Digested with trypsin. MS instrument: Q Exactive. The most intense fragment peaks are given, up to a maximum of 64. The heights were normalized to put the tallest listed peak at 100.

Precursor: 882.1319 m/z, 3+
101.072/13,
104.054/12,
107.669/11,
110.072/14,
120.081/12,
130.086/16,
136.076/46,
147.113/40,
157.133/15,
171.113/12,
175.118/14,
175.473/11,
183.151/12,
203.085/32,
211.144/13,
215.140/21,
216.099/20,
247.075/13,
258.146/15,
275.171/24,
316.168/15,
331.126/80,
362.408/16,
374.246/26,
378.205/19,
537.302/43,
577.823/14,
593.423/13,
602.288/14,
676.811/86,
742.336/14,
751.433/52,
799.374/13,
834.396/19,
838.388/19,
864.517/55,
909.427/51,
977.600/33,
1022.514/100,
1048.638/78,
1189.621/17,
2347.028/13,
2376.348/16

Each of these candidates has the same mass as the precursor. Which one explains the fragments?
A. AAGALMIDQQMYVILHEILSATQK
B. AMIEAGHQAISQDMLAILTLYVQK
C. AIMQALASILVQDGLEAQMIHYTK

(B)
Match counts for b and y ions: 2 for A, 15 for B and 2 for C.

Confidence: 99%
Assigned peaks: immonium Q = 101.072; immonium M = 104.054; immonium H = 110.072; y1-17 = 130.086; immonium Y = 136.076; y1 = 147.113; b2 = 203.085; internal LT = 215.140; internal SQ = 216.099; internal DM = 247.075; y2-17 = 258.146; y2 = 275.171; b3 = 316.168; internal SQD = 331.126; internal TLY = 378.205; y4 = 537.302; b13^2 = 676.811; b14^2 = 742.336; y6 = 751.433; b16^2 = 834.396; b8 = 838.388; y7 = 864.517; b9 = 909.427; y8 = 977.600; b10 = 1022.514; y9 = 1048.638